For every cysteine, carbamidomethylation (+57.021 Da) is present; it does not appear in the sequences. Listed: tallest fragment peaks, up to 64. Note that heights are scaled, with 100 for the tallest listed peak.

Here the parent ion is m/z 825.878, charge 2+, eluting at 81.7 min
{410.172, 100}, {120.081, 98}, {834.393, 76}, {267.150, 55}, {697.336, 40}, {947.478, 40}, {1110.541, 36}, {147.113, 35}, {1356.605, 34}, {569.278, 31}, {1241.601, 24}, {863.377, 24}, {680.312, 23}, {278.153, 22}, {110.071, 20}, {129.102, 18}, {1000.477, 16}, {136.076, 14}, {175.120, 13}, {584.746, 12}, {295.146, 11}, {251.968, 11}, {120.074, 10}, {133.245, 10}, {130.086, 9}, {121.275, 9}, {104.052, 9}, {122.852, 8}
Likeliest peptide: FFDMYLHQSGFMK, 99%
Modified residues: none
Calculated monoisotopic mass: 1649.7371 Da
Explained intensity: 83%
Backbone bonds with an ion: 9 of 12
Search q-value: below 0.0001
Protein: Rhoptry neck protein RON5 (RON5, S8ERS3)
Location: 714-726
Taxon: Toxoplasma gondii
Order not shown by the fragments: S9-F11
Peak annotations:
* 147.11 = y1
* 278.15 = y2
* 569.28 = y5
* 697.34 = y6
* 834.39 = y7
* 947.48 = y8
* 1110.54 = y9
* 1356.61 = y11
* 295.15 = b2
* 410.17 = b3
* 129.10 = y1-H2O
* 130.09 = y1-NH3
* 680.31 = y6-NH3
* 267.15 = a2
* 104.05 = imm(M)
* 110.07 = imm(H)
* 120.08 = imm(F)
* 136.08 = imm(Y)

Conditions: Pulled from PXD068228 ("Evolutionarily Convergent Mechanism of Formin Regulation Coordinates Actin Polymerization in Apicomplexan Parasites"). The sample under study is from Toxoplasma gondii ME49. Sample conditions: strain: ME49; extract: in-gel tryptic digest. Proteolysis was carried out with trypsin. Run on Orbitrap Eclipse.